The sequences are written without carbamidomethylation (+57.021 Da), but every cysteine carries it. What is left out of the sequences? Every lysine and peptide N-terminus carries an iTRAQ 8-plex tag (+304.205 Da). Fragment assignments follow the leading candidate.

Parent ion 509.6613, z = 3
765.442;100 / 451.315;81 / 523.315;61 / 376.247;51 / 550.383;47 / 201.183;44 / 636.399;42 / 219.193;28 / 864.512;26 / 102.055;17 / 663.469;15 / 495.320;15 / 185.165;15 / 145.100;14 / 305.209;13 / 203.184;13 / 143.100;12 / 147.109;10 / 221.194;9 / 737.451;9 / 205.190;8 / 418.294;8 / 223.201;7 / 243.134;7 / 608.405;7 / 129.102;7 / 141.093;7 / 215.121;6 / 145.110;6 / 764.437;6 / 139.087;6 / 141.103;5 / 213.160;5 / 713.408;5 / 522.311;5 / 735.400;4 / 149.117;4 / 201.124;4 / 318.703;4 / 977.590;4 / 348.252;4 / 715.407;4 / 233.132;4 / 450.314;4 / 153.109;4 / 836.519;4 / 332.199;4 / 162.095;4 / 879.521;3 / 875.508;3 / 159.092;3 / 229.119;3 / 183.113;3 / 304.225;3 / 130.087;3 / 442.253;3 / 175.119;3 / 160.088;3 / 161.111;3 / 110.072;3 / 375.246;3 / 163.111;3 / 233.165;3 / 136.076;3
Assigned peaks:
mz,ion
102.055,immonium E
185.165,internal VL-CO
201.124,internal EV-CO
213.160,internal VL
229.119,internal EV
243.134,internal LE
305.209,tag ion
348.252,a1
376.247,b1
451.315,y1
495.320,a2
523.315,b2
550.383,y2
608.405,a3
636.399,b3
663.469,y3
737.451,a4
765.442,b4
836.519,a5
864.512,b5
977.590,b6
Proposed peptide: AFLEVLVK (confidence 99%)
Mods: only the fixed ones
Monoisotopic mass: 1525.9693 Da
Matched intensity: 65%
Measured neutral mass: 1525.962 Da

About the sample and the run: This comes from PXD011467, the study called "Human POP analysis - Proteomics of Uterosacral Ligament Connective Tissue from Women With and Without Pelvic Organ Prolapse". The sample derives from Homo sapiens. Experimental condition: material: uterosacral ligament connective tissue. Proteolysis was carried out with trypsin. Note that the instrument was Q Exactive.